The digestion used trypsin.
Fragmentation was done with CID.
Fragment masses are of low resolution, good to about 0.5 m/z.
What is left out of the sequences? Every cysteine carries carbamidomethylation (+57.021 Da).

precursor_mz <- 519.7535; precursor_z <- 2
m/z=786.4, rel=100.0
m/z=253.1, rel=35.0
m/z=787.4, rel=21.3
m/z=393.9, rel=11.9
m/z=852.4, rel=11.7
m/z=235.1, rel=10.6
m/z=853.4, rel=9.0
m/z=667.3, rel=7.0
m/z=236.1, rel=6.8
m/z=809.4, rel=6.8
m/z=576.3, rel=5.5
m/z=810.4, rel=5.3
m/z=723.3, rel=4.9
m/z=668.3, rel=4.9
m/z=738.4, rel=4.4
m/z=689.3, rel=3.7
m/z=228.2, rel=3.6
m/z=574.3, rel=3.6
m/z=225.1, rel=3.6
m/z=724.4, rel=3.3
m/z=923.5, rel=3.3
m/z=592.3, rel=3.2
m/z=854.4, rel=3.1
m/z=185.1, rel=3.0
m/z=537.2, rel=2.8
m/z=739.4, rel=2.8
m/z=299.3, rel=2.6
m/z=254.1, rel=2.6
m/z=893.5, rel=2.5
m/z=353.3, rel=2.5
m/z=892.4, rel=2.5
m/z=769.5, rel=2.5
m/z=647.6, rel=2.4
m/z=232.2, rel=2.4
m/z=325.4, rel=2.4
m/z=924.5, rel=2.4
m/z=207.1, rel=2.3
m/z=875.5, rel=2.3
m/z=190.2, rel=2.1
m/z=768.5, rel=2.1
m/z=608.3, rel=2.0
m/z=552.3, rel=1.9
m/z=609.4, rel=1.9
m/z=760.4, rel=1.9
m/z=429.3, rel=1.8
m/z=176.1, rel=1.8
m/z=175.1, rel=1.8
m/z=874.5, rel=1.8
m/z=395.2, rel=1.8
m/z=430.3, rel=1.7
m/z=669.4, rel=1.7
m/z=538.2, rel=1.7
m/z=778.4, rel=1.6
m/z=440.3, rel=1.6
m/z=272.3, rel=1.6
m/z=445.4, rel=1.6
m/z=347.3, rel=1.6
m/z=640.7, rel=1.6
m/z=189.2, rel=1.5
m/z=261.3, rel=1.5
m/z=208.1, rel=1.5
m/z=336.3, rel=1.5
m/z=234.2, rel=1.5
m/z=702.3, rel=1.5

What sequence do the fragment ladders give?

For the precursor at m/z 519.7535 in charge state 2+, the neutral mass is 1037.492 Da.

y ions in order from the C-terminus, measured from water plus a proton (19.018):
y(n) 576.3: +557.3 = residues not identified by this step
y(n) 689.3: +113.0 = L/I
y(n) 786.4: +97.1 = P
y(n) 923.5: +137.1 = H
From the last y ion to the intact peptide (MH+): 115.0 = D

b ladder as read from the N-terminus, with a proton (1.007) as the base:
b2 253.1: +252.1 = maybe D + H; order not shown
b(n) 592.3: +339.2 = residues not identified by this step
b(n) 778.4: +186.1 = W
b(n) 892.4: +114.0 = N
Step from the last b ion to MH+ less water: 128.1 = K/Q

b 592.3 plus y 576.3 differs from the neutral mass plus two protons by 129.1 = E

Answer: the peptide is DHPIEWNK, with calculated mass 1037.493 Da. These steps cannot tell L from I or K from Q.

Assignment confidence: high
Assignments: y4 = 576.3, y5 = 689.3, y6 = 786.4, y6²⁺ = 393.9, y7 = 923.5, b2 = 253.1, b5 = 592.3, b6 = 778.4, b7 = 892.4, y6-H2O = 768.5, y6-NH3 = 769.5, b2-H2O = 235.1, b5-H2O = 574.3, a2 = 225.1, y6 isotope = 787.4, y7 isotope = 924.5